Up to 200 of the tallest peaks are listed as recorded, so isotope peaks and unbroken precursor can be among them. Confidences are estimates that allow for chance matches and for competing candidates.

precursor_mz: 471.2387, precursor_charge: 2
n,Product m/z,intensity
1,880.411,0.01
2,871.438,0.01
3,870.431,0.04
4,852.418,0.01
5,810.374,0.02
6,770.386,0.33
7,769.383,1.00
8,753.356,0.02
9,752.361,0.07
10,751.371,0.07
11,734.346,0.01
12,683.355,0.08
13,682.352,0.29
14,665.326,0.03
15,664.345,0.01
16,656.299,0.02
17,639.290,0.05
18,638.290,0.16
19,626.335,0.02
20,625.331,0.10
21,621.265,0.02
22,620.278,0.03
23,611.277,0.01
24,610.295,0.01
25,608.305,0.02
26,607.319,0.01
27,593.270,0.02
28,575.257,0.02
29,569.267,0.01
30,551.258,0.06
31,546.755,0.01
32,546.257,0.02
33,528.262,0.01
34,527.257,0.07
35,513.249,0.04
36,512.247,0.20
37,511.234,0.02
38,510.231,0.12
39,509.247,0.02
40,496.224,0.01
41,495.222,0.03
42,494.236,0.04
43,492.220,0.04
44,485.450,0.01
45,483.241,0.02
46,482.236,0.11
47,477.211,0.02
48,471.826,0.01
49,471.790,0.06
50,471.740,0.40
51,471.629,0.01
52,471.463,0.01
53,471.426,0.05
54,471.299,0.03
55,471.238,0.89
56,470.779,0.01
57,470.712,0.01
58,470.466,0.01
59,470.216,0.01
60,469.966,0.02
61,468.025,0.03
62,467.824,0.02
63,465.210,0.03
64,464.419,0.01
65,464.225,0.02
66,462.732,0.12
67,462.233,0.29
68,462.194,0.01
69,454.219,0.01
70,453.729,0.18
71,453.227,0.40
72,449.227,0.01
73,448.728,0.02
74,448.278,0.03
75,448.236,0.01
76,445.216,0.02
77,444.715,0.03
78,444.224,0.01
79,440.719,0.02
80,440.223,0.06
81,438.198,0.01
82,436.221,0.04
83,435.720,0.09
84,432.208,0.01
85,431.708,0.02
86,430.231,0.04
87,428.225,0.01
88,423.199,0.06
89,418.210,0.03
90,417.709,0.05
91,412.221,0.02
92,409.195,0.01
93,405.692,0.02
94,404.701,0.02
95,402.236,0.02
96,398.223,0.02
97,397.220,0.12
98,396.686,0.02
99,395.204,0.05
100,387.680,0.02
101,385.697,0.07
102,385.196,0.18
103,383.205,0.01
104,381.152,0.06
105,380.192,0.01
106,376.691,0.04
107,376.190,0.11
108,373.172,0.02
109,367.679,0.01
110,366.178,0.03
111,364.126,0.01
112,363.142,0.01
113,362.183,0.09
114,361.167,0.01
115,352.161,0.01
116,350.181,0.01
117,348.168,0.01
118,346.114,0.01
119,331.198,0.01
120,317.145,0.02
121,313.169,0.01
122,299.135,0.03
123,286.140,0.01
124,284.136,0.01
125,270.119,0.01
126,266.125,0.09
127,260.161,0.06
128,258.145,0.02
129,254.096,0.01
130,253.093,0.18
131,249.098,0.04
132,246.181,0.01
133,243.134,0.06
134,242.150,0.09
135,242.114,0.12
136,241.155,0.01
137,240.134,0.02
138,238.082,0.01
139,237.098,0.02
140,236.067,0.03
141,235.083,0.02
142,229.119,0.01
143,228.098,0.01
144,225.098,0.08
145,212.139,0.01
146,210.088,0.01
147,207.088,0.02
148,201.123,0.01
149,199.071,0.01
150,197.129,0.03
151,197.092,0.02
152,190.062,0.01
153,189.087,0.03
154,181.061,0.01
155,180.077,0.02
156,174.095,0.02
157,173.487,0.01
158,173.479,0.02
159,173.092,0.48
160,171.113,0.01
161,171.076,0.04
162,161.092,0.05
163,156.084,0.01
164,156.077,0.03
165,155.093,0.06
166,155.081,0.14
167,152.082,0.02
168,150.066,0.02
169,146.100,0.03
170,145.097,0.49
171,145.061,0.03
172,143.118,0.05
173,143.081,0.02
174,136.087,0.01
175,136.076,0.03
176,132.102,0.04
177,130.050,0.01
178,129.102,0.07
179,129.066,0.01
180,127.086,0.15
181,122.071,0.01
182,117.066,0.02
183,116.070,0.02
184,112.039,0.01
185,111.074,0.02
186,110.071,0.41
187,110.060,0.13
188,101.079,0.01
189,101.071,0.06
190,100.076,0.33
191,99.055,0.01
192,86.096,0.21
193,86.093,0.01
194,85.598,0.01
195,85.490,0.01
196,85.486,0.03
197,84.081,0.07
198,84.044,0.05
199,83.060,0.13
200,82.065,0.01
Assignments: y1 (132.102), y2 (260.161), y3 (397.220), y4 (512.247), y5 (625.331), y5 2+ (313.169), y6 (682.352), y7 (769.383), y7 2+ (385.196), y8 (870.431), y8 2+ (435.720), b2 (173.092), b4 (317.145), b5 (430.231), b8 (810.374), b8 2+ (405.692), y2-H2O (242.150), y2-NH3 (243.134), y3-NH3 (380.192), y4-H2O (494.236), y4-NH3 (495.222), y5-H2O (607.319), y5-NH3 (608.305), y6-H2O (664.345), y6-NH3 (665.326), y7-H2O (751.371), y7-NH3 (752.361), y7-H2O 2+ (376.190), y8-H2O (852.418), b2-H2O (155.081), b3-H2O (242.114), b4-H2O (299.135), b5-H2O (412.221), b8-H2O 2+ (396.686), a2 (145.097), a5 (402.236), p-H2O 2+ (462.233), p 2+ (471.238), int SG-CO (117.066), int GL-CO (143.118), int SG (145.061), int TS-CO (161.092), int TS-H2O (171.076), int GL (171.113), int TS (189.087), int LD-CO (201.123), int DH-CO (225.098), int LD (229.119), int SGL-H2O (240.134), int DH (253.093), int SGL (258.145), int HQ (266.125), int GLD (286.140), int LDH (366.178), int SGLD (373.172), int DHQ (381.152), int GLDH (423.199), imm(Q-NH3) (84.044), imm(L/I) (86.096), imm(Q) (101.071), imm(H) (110.071), imm(H) isotope (111.074), a2 isotope (146.100), b2-H2O isotope (156.084), b2 isotope (174.095), int DH isotope (254.096), y7-H2O 2+ isotope (376.691), y7 2+ isotope (385.697), y3 isotope (398.223), y8 2+ isotope (436.221), p-H2O 2+ isotope (462.732), y4-NH3 isotope (496.224), y4 isotope (513.249), y5 isotope (626.335), y6 isotope (683.355), y7 isotope (770.386), y8 isotope (871.438)
Rank 1: ATSGLDHQL, confident
PTMs: none
Molecular formula: C39H64N12O15
Protein match: WD repeat-containing protein 46 (WDR46, O15213)
Location: 375-383
Protein's organism: Homo sapiens
Precursor neutral mass: 940.463 Da
Stretches of unproven order: none

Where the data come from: The sample was prepared from Homo sapiens. Sample conditions: run type: fraction series; strain: SK-N-MC expressing HLA-A*02:01; material: cells; health: Ewing sarcoma; treatment: interferon gamma; dose: 100 IU/mL; time: 24 h; extract: HLA class I peptides (bb7.2 immunoprecipitation); fraction: 3. Proteolytic digestion was not part of the sample preparation. Fragment spectra were generated by HCD and measured on Orbitrap Fusion.